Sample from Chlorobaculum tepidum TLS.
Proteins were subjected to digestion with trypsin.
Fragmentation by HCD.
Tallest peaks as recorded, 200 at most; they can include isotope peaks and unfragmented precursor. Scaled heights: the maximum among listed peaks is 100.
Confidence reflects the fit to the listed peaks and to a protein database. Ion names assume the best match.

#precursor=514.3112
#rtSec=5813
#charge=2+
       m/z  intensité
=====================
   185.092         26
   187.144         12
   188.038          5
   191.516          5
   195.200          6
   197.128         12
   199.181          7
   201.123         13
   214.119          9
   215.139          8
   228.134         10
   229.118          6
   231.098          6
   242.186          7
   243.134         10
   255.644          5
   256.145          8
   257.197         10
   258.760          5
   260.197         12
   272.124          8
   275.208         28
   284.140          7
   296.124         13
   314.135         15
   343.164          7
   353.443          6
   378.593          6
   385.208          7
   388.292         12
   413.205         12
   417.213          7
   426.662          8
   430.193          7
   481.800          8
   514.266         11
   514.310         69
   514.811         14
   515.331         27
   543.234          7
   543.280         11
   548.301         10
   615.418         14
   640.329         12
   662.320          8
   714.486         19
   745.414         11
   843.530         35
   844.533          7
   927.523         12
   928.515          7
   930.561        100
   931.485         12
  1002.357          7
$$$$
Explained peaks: y2 +KK (275.208), y3 +L (388.292), y5 +NL (615.418), y6 +V (714.486), y7 +E (843.530), y8 +S (930.561), b2 +PS (185.092), b3 +E (314.135), b4 +V (413.205), b6 +NL (640.329), y2-H2O (257.197), b3-H2O (296.124), a4 (385.208), precursor^2 (514.310), internal EV-CO (201.123), internal VN (214.119), internal NL (228.134), internal EV (229.118), internal LK (242.186), internal EVN (343.164), internal SEVN (430.193), precursor^2 isotope (514.811), y7 isotope (844.533)
Best match: PSEVNLLKK, probability 0.99
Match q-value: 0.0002
Protein: P-II family protein (CT0985, Q8KDR0)
Protein positions: 50-58
Species: Chlorobaculum tepidum
Observed mass: 1026.608 Da
Cleavage: one end was not made by the enzyme
Order not shown by the fragments: N5-L6